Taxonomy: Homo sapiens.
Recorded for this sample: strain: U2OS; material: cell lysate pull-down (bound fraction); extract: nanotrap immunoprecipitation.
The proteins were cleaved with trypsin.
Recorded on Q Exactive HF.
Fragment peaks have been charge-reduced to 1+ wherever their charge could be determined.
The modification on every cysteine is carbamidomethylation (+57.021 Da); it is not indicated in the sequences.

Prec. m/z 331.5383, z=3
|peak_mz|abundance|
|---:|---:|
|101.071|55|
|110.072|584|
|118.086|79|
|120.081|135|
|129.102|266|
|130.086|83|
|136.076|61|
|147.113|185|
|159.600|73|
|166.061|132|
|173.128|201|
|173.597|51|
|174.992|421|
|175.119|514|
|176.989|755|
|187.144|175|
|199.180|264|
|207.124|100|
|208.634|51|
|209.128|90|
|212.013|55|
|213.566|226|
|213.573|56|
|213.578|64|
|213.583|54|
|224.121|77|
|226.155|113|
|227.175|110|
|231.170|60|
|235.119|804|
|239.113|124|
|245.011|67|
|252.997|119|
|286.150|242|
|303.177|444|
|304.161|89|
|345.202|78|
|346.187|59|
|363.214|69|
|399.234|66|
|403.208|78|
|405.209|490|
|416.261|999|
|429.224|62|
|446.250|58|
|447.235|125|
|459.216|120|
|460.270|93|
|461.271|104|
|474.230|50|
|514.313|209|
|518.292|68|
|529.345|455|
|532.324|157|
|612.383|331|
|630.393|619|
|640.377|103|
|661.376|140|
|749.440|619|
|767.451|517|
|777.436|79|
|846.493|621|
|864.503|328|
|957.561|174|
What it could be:
- KPHTLLQR | 0.99
Modifications: none | Calculated monoisotopic mass: 991.5927 Da | Precursor mass error: +0.4 ppm | Share of listed intensity explained: 62% | Cleavages seen: 7 of 7 | Protein match: GMP synthase [glutamine-hydrolyzing] (GMPS, P49915) | Position in protein: 478-485 | Species: Homo sapiens | Residues whose order the peaks leave open: none
Peak assignments: 101.071 (immonium Q); 110.072 (immonium H); 173.597 (b3-NH3++); 175.119 (y1); 199.180 (LL-CO internal); 207.124 (PH-CO internal); 208.634 (y3++); 209.128 (b2-NH3); 224.121 (b4-NH3++); 226.155 (b2); 227.175 (LL internal); 235.119 (PH internal); 239.113 (HT internal); 286.150 (y2-NH3); 303.177 (y2); 345.202 (b3-H2O); 346.187 (b3-NH3); 363.214 (b3); 399.234 (y3-NH3); 416.261 (y3); 446.250 (b4-H2O); 447.235 (b4-NH3); 529.345 (y4); 612.383 (y5-H2O); 630.393 (y5); 749.440 (y6-H2O); 767.451 (y6); 846.493 (y7-H2O); 864.503 (y7)